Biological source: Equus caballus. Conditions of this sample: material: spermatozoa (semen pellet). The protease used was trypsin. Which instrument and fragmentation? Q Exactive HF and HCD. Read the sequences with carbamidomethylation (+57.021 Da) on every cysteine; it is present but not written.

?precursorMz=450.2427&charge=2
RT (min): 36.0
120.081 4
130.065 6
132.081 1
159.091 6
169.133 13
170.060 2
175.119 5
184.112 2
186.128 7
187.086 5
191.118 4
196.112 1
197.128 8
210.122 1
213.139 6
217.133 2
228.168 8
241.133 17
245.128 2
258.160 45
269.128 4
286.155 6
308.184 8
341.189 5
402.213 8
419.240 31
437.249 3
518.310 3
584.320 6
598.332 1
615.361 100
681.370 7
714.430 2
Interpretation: AFPFVYR [75%]
Peak labels:
F immonium	120.081
y1	175.119
a2	191.118
y5++	341.189
y3-H2O	419.240
y3	437.249
y4	584.320
y5	681.370